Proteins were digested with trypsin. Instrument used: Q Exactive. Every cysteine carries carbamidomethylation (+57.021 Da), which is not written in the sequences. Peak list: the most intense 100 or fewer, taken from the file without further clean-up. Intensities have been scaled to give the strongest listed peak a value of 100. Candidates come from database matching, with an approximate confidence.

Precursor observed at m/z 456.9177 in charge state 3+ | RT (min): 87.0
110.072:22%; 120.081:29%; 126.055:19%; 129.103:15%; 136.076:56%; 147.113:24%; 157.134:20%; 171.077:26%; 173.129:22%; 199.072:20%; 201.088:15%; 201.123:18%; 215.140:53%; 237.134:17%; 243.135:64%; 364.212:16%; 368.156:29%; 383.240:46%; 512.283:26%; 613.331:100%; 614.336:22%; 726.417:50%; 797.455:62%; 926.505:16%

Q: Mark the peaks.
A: 110.072 -> H immonium, 129.103 -> y1-H2O, 147.113 -> y1, 173.129 -> internal-SL-CO, 199.072 -> b2-H2O, 201.088 -> internal-EA, 201.123 -> internal-SL, 215.140 -> internal-LT, 237.134 -> internal-HV, 243.135 -> internal-LE, 368.156 -> internal-TEH, 383.240 -> y3, 512.283 -> y4, 613.331 -> y5, 614.336 -> y5 13C, 726.417 -> y6, 797.455 -> y7, 926.505 -> y8

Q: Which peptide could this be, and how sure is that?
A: ESLLEALTEHVK (very high)

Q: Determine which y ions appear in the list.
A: y1, y3, y4, y5, y6, y7 and y8.

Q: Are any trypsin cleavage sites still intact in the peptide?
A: None were missed.

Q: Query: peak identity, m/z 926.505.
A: The signal at m/z 926.505 corresponds to y8, namely the last 8 residues (EALTEHVK), charge 1+.